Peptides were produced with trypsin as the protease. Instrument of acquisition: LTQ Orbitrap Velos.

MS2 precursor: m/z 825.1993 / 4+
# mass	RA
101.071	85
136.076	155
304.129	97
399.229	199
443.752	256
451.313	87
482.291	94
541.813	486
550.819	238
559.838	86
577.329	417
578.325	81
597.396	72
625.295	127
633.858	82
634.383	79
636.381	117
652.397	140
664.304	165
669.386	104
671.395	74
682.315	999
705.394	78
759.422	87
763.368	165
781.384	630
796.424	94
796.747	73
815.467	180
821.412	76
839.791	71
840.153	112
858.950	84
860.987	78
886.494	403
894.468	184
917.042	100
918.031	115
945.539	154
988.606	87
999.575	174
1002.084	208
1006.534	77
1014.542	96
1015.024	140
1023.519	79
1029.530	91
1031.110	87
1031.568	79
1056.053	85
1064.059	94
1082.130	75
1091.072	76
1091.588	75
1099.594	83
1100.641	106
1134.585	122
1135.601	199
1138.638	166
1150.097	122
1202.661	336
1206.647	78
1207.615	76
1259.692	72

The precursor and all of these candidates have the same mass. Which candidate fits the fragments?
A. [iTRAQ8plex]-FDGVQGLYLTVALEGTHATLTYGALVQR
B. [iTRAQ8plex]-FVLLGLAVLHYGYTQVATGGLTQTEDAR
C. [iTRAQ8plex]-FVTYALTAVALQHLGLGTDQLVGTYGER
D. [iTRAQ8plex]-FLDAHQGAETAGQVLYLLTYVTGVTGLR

[iTRAQ8plex]-FVTYALTAVALQHLGLGTDQLVGTYGER, labeled C. The b and y ions that match come to 1 for A, 0 for B, 19 for C and 0 for D.

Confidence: 99%
Assigned peaks:
- y6, 682.315
- y7, 781.384
- b5, 886.494
- b20++, 1202.661
- b16++, 1002.084
- y8, 894.468
- b4, 815.467
- b6, 999.575
- b19++, 1138.638
- y7-H2O, 763.368
- y6-H2O, 664.304
- imm Y, 136.076
- b15++, 945.539
- b3, 652.397
- y5, 625.295
- y22++, 1150.097
- b7, 1100.641
- b14++, 917.042
- y19++, 1014.542
- y20++, 1064.059
- imm Q, 101.071
- y21++, 1099.594
- b3-H2O, 634.383
- y23++, 1206.647
- y21-NH3++, 1091.072